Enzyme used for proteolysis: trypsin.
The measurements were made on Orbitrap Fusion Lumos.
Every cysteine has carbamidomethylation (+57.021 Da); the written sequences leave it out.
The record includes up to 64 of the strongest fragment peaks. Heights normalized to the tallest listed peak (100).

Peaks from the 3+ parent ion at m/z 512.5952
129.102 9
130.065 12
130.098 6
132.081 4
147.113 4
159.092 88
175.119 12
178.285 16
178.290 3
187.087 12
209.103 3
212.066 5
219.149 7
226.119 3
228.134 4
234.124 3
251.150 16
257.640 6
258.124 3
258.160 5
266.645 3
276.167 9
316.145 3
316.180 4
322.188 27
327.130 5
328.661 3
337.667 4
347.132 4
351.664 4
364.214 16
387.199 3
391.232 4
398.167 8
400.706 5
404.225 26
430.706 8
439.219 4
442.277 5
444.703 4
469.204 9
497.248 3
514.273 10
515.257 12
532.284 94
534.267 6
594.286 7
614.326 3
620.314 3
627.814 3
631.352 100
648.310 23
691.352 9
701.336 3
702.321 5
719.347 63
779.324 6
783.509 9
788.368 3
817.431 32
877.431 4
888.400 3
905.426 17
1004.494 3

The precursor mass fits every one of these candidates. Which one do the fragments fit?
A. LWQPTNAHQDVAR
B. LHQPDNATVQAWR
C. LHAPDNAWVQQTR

C, namely LHAPDNAWVQQTR.

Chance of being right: 99%
Matched peaks: [(159.09, "W immonium"), (175.12, "y1"), (209.10, "internal-HA"), (228.13, "internal-VQ"), (251.15, "b2"), (257.64, "y4-H2O^2"), (258.12, "internal-AW"), (266.65, "y4^2"), (276.17, "y2"), (316.15, "b6-NH3^2"), (316.18, "y5^2"), (322.19, "b3"), (327.13, "internal-PDN"), (351.66, "b7-NH3^2"), (387.20, "y3-NH3"), (398.17, "internal-APDN"), (400.71, "y6-NH3^2"), (404.23, "y3"), (444.70, "b8-NH3^2"), (514.27, "y4-H2O"), (515.26, "y4-NH3"), (532.28, "y4"), (534.27, "b5"), (614.33, "y5-NH3"), (620.31, "a6"), (631.35, "y5"), (648.31, "b6"), (691.35, "a7"), (701.34, "b7-H2O"), (702.32, "b7-NH3"), (719.35, "b7"), (817.43, "y6"), (877.43, "a8"), (888.40, "b8-NH3"), (905.43, "b8"), (1004.49, "b9")]